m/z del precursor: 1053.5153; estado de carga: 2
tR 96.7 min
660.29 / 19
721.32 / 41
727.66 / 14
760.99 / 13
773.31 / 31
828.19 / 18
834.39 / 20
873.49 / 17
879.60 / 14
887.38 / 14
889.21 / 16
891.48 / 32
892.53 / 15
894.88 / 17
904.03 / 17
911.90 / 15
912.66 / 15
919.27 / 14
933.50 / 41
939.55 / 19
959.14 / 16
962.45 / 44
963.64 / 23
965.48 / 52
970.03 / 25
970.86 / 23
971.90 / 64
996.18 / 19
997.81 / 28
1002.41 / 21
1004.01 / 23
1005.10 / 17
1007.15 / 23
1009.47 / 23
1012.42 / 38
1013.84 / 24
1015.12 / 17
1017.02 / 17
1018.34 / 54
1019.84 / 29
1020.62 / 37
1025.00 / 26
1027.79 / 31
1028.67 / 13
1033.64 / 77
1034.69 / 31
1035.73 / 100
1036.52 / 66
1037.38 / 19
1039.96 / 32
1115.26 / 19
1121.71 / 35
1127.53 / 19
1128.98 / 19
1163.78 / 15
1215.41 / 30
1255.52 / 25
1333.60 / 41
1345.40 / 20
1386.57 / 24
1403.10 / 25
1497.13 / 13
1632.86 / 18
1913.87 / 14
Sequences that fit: {"DQDDWINSVAAGLGTGALFR": "very strong, 99%"}
Modified residues: none | Chemical formula: C92H140N26O31 | Theoretical neutral mass: 2105.0178 Da | Intensity explained: 30% | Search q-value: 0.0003
Fragment assignments:
660.29 / 19 "b5"
721.32 / 41 "y7"
727.66 / 14 "?"
760.99 / 13 "?"
773.31 / 31 "b6"
828.19 / 18 "?"
834.39 / 20 "y8"
873.49 / 17 "y9-H2O"
879.60 / 14 "?"
887.38 / 14 "b7"
889.21 / 16 "?"
891.48 / 32 "y9"
892.53 / 15 "y9 M+1"
894.88 / 17 "?"
904.03 / 17 "?"
911.90 / 15 "?"
912.66 / 15 "?"
919.27 / 14 "?"
933.50 / 41 "?"
939.55 / 19 "?"
959.14 / 16 "?"
962.45 / 44 "y10"
963.64 / 23 "y10 M+1"
965.48 / 52 "?"
970.03 / 25 "?"
970.86 / 23 "?"
971.90 / 64 "?"
996.18 / 19 "y19++"
997.81 / 28 "?"
1002.41 / 21 "?"
1004.01 / 23 "?"
1005.10 / 17 "?"
1007.15 / 23 "?"
1009.47 / 23 "?"
1012.42 / 38 "?"
1013.84 / 24 "?"
1015.12 / 17 "?"
1017.02 / 17 "?"
1018.34 / 54 "?"
1019.84 / 29 "?"
1020.62 / 37 "?"
1025.00 / 26 "?"
1027.79 / 31 "?"
1028.67 / 13 "?"
1033.64 / 77 "y11"
1034.69 / 31 "y11 M+1"
1035.73 / 100 "?"
1036.52 / 66 "?"
1037.38 / 19 "?"
1039.96 / 32 "?"
1115.26 / 19 "?"
1121.71 / 35 "?"
1127.53 / 19 "?"
1128.98 / 19 "?"
1163.78 / 15 "?"
1215.41 / 30 "b11"
1255.52 / 25 "b12-NH3"
1333.60 / 41 "y14"
1345.40 / 20 "?"
1386.57 / 24 "?"
1403.10 / 25 "?"
1497.13 / 13 "?"
1632.86 / 18 "y16"
1913.87 / 14 "b19-H2O"

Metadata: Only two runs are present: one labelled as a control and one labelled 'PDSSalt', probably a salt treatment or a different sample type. Digestion: trypsin. Ions fragmented via CID. The fragment scans are low resolution (about ±0.5 m/z).